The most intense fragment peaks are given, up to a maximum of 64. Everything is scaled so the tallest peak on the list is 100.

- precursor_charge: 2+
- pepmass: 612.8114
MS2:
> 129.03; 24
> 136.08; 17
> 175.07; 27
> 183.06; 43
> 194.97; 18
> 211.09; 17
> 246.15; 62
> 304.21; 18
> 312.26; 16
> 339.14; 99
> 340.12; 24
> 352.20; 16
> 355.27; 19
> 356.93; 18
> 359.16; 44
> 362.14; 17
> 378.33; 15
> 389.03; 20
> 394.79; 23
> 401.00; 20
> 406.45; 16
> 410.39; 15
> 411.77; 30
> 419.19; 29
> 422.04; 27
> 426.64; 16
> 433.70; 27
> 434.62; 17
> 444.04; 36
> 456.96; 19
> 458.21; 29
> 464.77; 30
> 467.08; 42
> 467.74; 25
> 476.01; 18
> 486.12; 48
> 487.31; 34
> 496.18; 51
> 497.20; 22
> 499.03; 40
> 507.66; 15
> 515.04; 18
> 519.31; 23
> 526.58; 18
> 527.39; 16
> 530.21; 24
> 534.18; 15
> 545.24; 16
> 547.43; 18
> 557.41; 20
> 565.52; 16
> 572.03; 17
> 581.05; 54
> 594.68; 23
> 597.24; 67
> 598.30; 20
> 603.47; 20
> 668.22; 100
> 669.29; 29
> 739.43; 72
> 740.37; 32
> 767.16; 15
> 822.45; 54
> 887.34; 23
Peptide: [Ammonia-loss]-QVQM[Oxidation]AATHIAR
Chance of being right: 0.99
Modified residues: ammonia loss on the N-terminus and oxidation on M4; Mass error: +0.1 ppm; Intensity explained: 43%; Source protein: Transcription initiation factor IIB (Gtf2b, P62915); Location: 227-237; Order not shown by the fragments: none
Ion assignments:
mz,ion
175.07,y1
183.06,a2
211.09,b2
246.15,y2
339.14,b3
359.16,y3
458.21,a4
486.12,b4
496.18,y4
497.20,y4 13C
507.66,y9²⁺
557.41,y10²⁺
597.24,y5
598.30,y5 13C
668.22,y6
669.29,y6 13C
739.43,y7
740.37,y7 13C

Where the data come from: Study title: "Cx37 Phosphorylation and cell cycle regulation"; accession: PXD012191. The sample was taken from Mus musculus. The sample: strain: iRin37-WT (rat insulinoma cell line); material: cells, immunoprecipitated Cx37 gel band; genotype: doxycycline-inducible wild type Cx37; time: 24 h doxycycline induction; extract: Cx37 immunoprecipitation, in-gel trypsin digest. The instrument was Orbitrap Fusion Lumos. Fragments were measured at unit resolution, so match them within 0.5 m/z.